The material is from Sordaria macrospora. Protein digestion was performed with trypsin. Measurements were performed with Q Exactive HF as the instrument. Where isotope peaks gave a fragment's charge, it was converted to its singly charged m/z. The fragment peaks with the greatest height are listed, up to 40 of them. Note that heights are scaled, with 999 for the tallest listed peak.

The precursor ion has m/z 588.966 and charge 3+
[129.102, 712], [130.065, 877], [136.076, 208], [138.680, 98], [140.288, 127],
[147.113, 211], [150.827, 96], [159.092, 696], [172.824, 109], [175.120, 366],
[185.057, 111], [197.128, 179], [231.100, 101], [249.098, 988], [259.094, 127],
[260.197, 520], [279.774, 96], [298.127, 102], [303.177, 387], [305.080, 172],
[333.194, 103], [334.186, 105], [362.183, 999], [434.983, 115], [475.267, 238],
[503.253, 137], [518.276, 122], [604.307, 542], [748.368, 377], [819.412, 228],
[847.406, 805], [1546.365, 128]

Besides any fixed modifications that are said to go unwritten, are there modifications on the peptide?
The answer is yes: cyclisation to pyroglutamate on the N-terminus.

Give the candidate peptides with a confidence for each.
1) (pyro)-QHILEWGVATEEELK, confident

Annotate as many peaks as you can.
{"y1-H2O+": 129.102, "y1+": 147.113, "imm. W": 159.092, "internal-TE": 231.100, "b2+": 249.098, "internal-EE": 259.094, "y2+": 260.197, "a3+": 334.186, "b3+": 362.183, "b4+": 475.267, "y4+": 518.276, "b5+": 604.307, "y6+": 748.368, "y7+": 819.412, "b7+": 847.406}